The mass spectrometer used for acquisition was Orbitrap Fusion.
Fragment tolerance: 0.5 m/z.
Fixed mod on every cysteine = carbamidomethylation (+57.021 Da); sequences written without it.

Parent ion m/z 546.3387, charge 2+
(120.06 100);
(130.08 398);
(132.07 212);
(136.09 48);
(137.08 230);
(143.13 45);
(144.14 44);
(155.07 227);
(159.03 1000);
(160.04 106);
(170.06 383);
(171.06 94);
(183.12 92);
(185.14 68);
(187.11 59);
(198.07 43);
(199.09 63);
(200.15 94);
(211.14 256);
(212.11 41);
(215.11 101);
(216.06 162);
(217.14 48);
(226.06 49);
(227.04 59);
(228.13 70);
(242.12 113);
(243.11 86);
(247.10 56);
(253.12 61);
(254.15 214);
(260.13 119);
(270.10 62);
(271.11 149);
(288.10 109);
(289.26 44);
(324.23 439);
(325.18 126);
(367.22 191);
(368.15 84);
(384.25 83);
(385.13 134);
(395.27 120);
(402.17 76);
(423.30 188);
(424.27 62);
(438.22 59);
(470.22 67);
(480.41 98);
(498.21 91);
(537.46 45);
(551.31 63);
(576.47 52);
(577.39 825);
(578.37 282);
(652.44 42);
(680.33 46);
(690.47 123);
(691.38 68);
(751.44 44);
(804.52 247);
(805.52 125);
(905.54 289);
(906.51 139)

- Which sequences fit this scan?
  WTNIPLLVK(+8.01) (prob. 0.99)

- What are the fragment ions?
  577.39,y(5)
905.54,y(8)
578.37,y(5) 13C
804.52,y(7)
137.08,y(1)-H2O
155.07,y(1)
254.15,y(2)
367.22,y(3)
906.51,y(8) 13C
385.13,b(3)-NH3
805.52,y(7) 13C
690.47,y(6)
260.13,a(2)
288.10,b(2)
480.41,y(4)
498.21,b(4)-NH3
402.17,b(3)
691.38,y(6) 13C
270.10,b(2)-H2O
537.46,prec-H2O^2

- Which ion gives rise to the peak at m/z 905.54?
  What appears at m/z 905.54 is y(8), namely the last 8 residues (TNIPLLVK), charge 1+.

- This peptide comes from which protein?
  Importin-9 (IPO9, Q96P70), residues 908 to 916.

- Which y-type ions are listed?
  y1, y2, y3, y4, y5, y6, y7 and y8.

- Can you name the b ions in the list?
  b2 and b3.